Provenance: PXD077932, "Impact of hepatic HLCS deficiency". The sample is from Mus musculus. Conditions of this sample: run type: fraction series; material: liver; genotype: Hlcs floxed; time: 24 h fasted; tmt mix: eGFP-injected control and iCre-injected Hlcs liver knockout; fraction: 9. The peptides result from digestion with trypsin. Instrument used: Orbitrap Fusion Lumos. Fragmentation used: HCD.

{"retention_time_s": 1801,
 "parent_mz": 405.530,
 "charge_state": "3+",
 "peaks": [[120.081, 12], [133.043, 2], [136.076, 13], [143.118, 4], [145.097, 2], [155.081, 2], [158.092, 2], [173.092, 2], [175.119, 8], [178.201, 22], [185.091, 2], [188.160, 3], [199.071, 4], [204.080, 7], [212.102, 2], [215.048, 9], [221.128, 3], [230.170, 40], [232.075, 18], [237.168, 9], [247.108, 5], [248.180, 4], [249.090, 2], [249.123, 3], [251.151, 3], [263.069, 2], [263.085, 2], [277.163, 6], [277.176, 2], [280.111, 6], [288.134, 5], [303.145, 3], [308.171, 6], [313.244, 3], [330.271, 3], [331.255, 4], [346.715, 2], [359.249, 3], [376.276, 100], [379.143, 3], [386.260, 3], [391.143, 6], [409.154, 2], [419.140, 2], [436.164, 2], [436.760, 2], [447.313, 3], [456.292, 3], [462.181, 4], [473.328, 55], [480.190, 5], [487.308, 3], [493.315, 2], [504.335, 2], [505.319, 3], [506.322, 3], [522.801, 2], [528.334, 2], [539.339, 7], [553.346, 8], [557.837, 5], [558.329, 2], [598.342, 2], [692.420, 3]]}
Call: AC(+57.02)FTM(+15.99)DPK(+229.16)
Est. probability: 0.98
Modifications: carbamidomethylation on C2, oxidation on M5 and a TMT 6/10/11-plex tag on K8 | Elemental formula: C49[13C]4H84N11[15N]O16S2 | Calculated mass: 1213.5674 Da | Intensity explained: 59% | Backbone bonds with an ion: 5 of 7 | Protein match: Valine--tRNA ligase (Vars1, Q9Z1Q9) | Position in protein: 442-449 | Protein's organism: Mus musculus | Stretches of unproven order: A1-C2, M5-D6
Identified fragments:
120.08,immonium F
133.04,immonium C(cam)
204.08,a2
221.13,int(FT-28)
230.17,tag ion
232.08,b2
237.17,y2^2+
249.09,int(TM(+15.99))
249.12,int(FT)
263.07,int(M(+15.99)D)
359.25,y1-17
376.28,y1
379.14,b3
391.14,int(C(+57.02)FT-18)
409.15,int(C(+57.02)FT)
462.18,b4-18
473.33,y2
480.19,b4